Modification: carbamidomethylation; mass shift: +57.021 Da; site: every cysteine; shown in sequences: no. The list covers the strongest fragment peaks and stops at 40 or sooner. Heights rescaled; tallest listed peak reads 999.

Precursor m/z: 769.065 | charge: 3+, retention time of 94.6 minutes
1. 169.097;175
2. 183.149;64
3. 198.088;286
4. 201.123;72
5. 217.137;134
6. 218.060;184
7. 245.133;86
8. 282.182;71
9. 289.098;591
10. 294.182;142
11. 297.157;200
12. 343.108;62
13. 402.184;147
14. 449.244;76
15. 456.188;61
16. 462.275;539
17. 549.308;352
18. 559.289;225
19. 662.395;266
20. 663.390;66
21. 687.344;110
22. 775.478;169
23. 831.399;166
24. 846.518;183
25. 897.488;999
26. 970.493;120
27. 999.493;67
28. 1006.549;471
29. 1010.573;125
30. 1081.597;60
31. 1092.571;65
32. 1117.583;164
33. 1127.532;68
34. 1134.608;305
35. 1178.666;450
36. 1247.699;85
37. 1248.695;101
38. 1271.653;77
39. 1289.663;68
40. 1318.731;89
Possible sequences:
#1 MLISEEQPAQPALPIQPEGTR (confidence 90%)
Mods: none | Monoisotopic mass: 2304.1784 Da | Residues whose order the peaks leave open: M1-L2, I3-Q7, P8-A9, P14-I15, P17-R21
Labelled peaks: 897.488 = y8, 1178.666 = y11, 559.289 = y5, 297.157 = internal QPA, 831.399 = b7, 217.137 = a2, 1010.573 = y9, 687.344 = y6, 245.133 = b2, 449.244 = y8++, 282.182 = internal PAL, 1127.532 = b10, 999.493 = b9, 1081.597 = y10

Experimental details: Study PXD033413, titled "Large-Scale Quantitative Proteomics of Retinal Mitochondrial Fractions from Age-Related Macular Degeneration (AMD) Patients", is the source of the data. Species sampled: Homo sapiens. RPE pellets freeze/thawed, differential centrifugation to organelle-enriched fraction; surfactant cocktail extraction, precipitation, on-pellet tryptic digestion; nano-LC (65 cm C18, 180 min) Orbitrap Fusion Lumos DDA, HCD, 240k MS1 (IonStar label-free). For digestion, trypsin was used. Mass spectrometer used: Orbitrap Fusion Lumos.